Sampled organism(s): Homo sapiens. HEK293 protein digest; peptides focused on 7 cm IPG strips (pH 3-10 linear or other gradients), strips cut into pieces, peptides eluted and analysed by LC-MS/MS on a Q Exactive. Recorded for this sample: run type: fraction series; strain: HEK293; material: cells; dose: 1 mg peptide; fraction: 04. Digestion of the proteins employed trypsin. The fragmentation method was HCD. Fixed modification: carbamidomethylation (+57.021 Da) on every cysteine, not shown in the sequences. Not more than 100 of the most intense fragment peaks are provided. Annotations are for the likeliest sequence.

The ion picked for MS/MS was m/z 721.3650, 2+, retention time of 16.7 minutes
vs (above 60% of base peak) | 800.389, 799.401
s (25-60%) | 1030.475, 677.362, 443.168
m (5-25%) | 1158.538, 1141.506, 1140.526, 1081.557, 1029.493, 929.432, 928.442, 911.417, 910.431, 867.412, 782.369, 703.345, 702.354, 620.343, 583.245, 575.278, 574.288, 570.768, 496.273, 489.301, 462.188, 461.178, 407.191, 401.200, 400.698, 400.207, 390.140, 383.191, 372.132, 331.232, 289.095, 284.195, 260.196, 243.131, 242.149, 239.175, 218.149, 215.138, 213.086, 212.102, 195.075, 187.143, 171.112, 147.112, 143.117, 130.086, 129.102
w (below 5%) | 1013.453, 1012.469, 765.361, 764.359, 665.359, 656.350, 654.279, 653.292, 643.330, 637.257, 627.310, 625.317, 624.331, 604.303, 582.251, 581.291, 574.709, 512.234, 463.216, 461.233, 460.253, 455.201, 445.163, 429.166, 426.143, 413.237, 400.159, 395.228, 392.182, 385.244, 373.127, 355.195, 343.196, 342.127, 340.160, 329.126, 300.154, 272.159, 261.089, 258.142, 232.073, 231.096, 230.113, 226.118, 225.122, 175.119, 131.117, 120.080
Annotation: 129.102 y1-H2O; 130.086 y1-NH3; 143.117 a2; 147.112 y1; 171.112 b2; 218.149 y2; 284.195 b3; 340.160 internal PQN; 385.244 a4; 395.228 b4-H2O; 400.207 y7²⁺; 413.237 b4; 460.253 y4; 496.273 b5-H2O; 570.768 y10-H2O²⁺; 574.288 y5; 625.317 b6-H2O; 627.310 y11-H2O²⁺; 643.330 b6; 653.292 internal PQNNQA; 702.354 y6; 782.369 y7-NH3; 799.401 y7; 910.431 y8-H2O; 911.417 y8-NH3; 928.442 y8; 1012.469 y9-NH3; 1029.493 y9; 1140.526 y10-H2O; 1141.506 y10-NH3; 1158.538 y10
Peptide: GLLQ(+0.98)TEPQNNQAK
How sure: favoured, 70%
Alternatives: GLLQTEPQNNQ(+0.98)AK (outside chance, 10%); GLLQTEPQNN(+0.98)QAK (outside chance, 5%)
Positional isomers that this scan does not fully resolve.
Protein: Mitochondrial fission 1 protein (FIS1, Q9Y3D6)
Residues: 96-108
Precursor neutral mass: 1440.715 Da